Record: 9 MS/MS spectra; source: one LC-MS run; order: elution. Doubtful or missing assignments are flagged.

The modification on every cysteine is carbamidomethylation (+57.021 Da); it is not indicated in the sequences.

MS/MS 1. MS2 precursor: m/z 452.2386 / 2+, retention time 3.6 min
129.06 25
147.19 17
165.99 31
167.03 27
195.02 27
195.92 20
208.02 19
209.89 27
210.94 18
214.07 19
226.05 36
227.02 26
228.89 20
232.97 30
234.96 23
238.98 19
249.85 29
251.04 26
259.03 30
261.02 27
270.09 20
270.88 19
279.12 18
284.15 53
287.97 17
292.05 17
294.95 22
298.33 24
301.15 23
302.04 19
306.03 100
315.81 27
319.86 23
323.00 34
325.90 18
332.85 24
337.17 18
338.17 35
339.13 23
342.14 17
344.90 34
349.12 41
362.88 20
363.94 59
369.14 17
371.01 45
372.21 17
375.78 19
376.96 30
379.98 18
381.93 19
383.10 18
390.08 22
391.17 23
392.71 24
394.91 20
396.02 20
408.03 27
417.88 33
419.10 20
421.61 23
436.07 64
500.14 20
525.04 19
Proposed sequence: none found
Precursor neutral mass: 902.463 Da

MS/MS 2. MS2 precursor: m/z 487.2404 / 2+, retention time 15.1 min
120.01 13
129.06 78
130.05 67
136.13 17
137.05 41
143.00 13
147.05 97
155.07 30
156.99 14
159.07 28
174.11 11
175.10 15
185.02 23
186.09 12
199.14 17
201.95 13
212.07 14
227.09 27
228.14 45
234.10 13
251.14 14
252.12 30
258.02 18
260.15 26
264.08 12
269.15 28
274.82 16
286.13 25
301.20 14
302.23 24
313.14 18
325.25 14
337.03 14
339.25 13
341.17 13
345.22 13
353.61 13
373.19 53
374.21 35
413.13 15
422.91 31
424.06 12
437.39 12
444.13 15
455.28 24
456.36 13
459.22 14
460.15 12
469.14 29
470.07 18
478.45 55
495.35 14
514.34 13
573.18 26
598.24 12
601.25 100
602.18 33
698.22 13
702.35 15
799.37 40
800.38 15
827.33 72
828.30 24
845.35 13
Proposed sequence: ERWEPEK
Probability correct: 99%
Could also be: none found
Protein match: Eisosome protein 1 (EIS1, Q05050) | Organism: Saccharomyces cerevisiae | Precursor neutral mass: 972.466 Da
Ions assigned: 147.05 [y1], 373.19 [y3], 252.12 [y4++], 422.91 [y6++], 286.13 [b2], 601.25 [b4], 698.22 [b5], 827.33 [b6], 129.06 [y1-H2O], 269.15 [b2-NH3], 455.28 [b3-NH3], 444.13 [a3], 478.45 [p-H2O++], 159.07 [immonium W], 602.18 [b4 iso1], 828.30 [b6 iso1]

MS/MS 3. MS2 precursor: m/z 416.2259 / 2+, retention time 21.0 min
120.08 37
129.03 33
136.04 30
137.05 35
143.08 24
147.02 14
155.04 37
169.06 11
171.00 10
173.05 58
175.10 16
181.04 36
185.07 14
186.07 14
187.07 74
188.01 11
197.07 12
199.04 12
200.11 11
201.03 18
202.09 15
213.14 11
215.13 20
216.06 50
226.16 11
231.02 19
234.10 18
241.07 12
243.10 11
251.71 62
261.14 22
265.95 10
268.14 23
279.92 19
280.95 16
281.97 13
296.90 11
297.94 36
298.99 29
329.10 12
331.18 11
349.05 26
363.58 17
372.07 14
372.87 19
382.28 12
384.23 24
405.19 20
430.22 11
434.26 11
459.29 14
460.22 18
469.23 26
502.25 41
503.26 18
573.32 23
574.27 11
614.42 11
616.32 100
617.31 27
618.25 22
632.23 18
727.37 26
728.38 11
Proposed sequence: NSGIERR
Probability correct: 55%
Could also be: NTRPSTR (prob. 10%)
Precursor neutral mass: 830.437 Da
Ions assigned for the first candidate: 175.10 [y1], 331.18 [y2], 460.22 [y3], 573.32 [y4], 372.07 [b4], 185.07 [b2-NH3], 241.07 [b3-H2O], 231.02 [a3], 574.27 [y4 iso1]

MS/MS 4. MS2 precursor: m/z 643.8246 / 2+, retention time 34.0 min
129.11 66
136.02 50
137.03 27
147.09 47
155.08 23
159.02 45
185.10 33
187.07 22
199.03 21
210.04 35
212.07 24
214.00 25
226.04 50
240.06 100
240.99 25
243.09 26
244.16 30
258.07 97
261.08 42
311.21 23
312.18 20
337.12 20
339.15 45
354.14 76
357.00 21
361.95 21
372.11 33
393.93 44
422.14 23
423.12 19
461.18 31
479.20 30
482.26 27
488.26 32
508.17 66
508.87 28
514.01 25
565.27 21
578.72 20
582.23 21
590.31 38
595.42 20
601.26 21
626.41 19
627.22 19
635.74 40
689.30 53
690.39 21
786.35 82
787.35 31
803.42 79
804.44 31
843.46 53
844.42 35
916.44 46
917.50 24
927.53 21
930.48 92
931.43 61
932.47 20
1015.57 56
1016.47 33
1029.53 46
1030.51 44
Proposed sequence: EQVSGPPLSNMK
Probability correct: 98%
Could also be: none found
Protein match: DNA-binding protein RAP1 (RAP1, P11938) | Organism: Saccharomyces cerevisiae | Precursor neutral mass: 1285.635 Da
Ions assigned: 147.09 [y1], 479.20 [y4], 689.30 [y6], 786.35 [y7], 393.93 [y7++], 843.46 [y8], 422.14 [y8++], 930.48 [y9], 1029.53 [y10], 258.07 [b2], 129.11 [y1-H2O], 240.06 [b2-H2O], 339.15 [b3-H2O], 690.39 [y6 iso1], 787.35 [y7 iso1], 844.42 [y8 iso1], 931.43 [y9 iso1]

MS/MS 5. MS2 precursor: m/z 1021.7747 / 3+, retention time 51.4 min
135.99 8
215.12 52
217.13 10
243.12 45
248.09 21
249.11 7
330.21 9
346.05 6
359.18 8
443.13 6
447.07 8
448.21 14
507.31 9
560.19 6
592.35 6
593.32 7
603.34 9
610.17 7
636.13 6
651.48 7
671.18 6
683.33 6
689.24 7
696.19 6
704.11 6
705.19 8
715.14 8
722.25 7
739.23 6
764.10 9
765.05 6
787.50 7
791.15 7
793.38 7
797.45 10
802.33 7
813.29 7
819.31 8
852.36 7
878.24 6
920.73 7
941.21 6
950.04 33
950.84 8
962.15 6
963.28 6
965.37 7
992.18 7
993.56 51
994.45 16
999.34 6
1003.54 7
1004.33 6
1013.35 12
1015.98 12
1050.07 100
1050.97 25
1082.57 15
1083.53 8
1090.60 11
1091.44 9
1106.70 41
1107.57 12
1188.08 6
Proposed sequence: IESEDDYILSGESVMDRDSESEEAETK
Probability correct: 90%
Could also be: none found
Protein match: Mediator of RNA polymerase II transcription subunit 17 (SRB4, P32569) | Organism: Saccharomyces cerevisiae | Precursor neutral mass: 3062.302 Da
Ions assigned: 248.09 [y2], 448.21 [y4], 793.38 [y7], 764.10 [y13++], 813.29 [y14++], 950.04 [y17++], 993.56 [y18++], 1050.07 [y19++], 1106.70 [y20++], 1188.08 [y21++], 243.12 [b2], 330.21 [b3], 852.36 [b7], 965.37 [b8], 359.18 [y3-H2O], 560.19 [y5-NH3], 671.18 [b6-H2O], 215.12 [a2], 1015.98 [p-H2O+++], 135.99 [immonium Y]

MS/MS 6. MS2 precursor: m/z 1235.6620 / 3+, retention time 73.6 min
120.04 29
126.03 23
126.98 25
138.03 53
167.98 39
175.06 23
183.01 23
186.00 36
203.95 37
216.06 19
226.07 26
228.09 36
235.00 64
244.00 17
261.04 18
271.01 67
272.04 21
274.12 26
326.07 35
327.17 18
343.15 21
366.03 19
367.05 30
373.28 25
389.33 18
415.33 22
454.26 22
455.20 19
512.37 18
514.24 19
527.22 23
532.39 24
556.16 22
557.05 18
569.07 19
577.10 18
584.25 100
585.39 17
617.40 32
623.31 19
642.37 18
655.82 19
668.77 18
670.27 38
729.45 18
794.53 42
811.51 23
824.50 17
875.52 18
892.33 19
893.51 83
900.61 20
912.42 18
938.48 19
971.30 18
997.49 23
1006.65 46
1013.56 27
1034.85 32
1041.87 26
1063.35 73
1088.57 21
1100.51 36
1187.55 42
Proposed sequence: RIQSVPLVIGQFLEPIDQNTGIVSSTTGMSYVVR
Probability correct: 90%
Could also be: none found
Protein match: 26S proteasome regulatory subunit 6B homolog (RPT3, P33298) | Organism: Saccharomyces cerevisiae | Precursor neutral mass: 3703.964 Da
Ions assigned: 175.06 [y1], 274.12 [y2], 373.28 [y3], 623.31 [y5], 811.51 [y7], 912.42 [y8], 1013.56 [y9], 1100.51 [y10], 1187.55 [y11], 900.61 [y17++], 1063.35 [y20++], 584.25 [b5], 794.53 [b7], 893.51 [b8], 1006.65 [b9], 532.39 [b10++], 670.27 [b12++], 875.52 [b8-H2O], 120.04 [immonium F], 585.39 [b5 iso1]

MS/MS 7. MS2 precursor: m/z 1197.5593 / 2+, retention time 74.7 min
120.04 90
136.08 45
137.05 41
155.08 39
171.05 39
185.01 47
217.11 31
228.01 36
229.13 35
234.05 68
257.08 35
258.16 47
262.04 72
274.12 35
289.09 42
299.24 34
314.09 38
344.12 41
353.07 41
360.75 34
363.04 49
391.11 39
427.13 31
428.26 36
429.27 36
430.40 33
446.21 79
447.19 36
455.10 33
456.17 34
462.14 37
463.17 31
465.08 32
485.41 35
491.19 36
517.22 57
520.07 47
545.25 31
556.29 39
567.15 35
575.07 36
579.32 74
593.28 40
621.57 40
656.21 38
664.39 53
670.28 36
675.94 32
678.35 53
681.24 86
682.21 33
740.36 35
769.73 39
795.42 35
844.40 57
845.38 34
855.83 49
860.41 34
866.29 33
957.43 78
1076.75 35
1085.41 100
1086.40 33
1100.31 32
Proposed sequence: NFTTFQDADVAVQLYNFMNR
Probability correct: 90%
Could also be: none found
Protein match: Actin-like protein ARP8 (ARP8, Q12386) | Organism: Saccharomyces cerevisiae | Precursor neutral mass: 2393.104 Da
Ions assigned: 289.09 [y2], 567.15 [y4], 681.24 [y5], 844.40 [y6], 957.43 [y7], 1085.41 [y8], 262.04 [b2], 363.04 [b3], 234.05 [a2], 120.04 [immonium F], 136.08 [immonium Y], 682.21 [y5 iso1], 845.38 [y6 iso1], 1086.40 [y8 iso1]

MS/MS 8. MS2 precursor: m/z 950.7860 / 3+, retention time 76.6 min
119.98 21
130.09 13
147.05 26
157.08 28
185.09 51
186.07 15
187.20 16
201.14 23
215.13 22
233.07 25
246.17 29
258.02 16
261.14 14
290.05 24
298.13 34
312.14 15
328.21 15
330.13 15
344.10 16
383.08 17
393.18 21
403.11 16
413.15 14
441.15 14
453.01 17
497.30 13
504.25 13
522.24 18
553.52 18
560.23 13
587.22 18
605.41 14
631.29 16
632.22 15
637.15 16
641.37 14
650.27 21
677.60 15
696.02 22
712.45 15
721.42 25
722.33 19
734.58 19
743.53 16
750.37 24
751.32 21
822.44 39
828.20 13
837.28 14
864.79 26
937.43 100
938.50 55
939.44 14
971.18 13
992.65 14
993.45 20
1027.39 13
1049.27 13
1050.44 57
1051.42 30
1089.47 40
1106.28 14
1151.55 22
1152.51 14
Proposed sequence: ALICEYSSSLDDIMTTLDTAQEFVK
Probability correct: 99%
Could also be: none found
Protein match: Tricalbin-3 (TCB3, Q03640) | Organism: Saccharomyces cerevisiae | Precursor neutral mass: 2849.336 Da
Ions assigned: 147.05 [y1], 246.17 [y2], 393.18 [y3], 522.24 [y4], 650.27 [y5], 721.42 [y6], 822.44 [y7], 937.43 [y8], 1050.44 [y9], 1151.55 [y10], 185.09 [b2], 298.13 [b3], 587.22 [b5], 750.37 [b6], 837.28 [b7], 734.58 [b13++], 130.09 [y1-NH3], 504.25 [y4-H2O], 993.45 [b9-H2O], 157.08 [a2], 119.98 [immonium F], 938.50 [y8 iso1], 1051.42 [y9 iso1], 1152.51 [y10 iso1]

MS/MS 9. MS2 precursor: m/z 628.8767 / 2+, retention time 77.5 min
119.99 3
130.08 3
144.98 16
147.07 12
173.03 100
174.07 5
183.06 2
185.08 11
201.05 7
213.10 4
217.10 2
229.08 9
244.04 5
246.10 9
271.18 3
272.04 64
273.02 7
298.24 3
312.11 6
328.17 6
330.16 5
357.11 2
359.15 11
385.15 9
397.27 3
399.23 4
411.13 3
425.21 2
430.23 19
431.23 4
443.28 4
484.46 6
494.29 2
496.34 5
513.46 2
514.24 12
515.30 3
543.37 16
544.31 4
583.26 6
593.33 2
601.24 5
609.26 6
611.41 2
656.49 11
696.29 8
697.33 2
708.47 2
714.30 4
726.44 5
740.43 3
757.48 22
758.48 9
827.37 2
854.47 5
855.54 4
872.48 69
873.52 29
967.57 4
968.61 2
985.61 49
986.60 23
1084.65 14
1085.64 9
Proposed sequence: no confident match
Precursor neutral mass: 1255.739 Da

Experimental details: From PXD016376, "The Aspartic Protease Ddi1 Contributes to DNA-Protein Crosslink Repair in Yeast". Sample organism: Saccharomyces cerevisiae. Recorded for this sample: material: chromatin fraction. Cleavage enzyme: trypsin. Note that the data were acquired on Orbitrap Fusion with HCD fragmentation. Low-resolution MS/MS; allow 0.5 m/z on fragment masses.